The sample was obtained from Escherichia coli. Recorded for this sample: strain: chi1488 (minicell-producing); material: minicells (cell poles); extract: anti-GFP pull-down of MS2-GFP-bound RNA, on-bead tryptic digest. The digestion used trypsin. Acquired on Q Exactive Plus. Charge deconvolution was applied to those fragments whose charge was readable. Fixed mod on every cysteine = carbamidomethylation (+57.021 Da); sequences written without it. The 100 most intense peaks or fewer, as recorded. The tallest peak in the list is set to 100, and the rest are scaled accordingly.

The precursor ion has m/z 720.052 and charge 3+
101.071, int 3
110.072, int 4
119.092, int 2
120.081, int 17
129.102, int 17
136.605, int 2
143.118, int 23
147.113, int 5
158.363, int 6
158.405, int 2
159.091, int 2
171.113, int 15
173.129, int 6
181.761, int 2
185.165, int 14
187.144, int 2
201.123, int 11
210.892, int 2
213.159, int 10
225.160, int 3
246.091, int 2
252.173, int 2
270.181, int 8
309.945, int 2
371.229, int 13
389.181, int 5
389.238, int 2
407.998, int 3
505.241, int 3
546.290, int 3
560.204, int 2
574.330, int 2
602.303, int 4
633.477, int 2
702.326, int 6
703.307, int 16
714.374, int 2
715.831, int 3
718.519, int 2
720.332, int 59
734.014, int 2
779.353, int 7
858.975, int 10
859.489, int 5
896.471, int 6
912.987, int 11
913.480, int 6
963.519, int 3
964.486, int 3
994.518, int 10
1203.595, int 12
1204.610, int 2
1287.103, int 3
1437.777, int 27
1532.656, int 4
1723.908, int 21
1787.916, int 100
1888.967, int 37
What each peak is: 147.113 -> y1+ +K, 389.238 -> y3+ +IE, 779.353 -> y7+, 1787.916 -> y16+, 1888.967 -> y17+ +T, 994.518 -> y18++ +V, 171.113 -> b2+ +GL, 270.181 -> b3+ +V, 371.229 -> b4+ +T, 129.102 -> y1-H2O+, 252.173 -> b3-H2O+, 574.330 -> b11-H2O++, 143.118 -> a2+, 714.374 -> precursor-NH3+++, 173.129 -> internal-VT-CO, 185.165 -> internal-LV-CO, 201.123 -> internal-VT, 213.159 -> internal-LV
Peptide call: GLVTPVLRDVDTLGM[Oxidation]ADIEK
Posterior probability: 90%
PTMs: oxidation on M15
Calculated monoisotopic mass: 2157.1351 Da
Explained intensity: 51%
Protein match: Dihydrolipoyllysine-residue succinyltransferase component of 2-oxoglutarate dehydrogenase complex (sucB, P0AFG7)
Protein positions: 278-297
Organism: Escherichia coli
Order taken from the database: G1-L2, P5-L13, G14-D17, I18-E19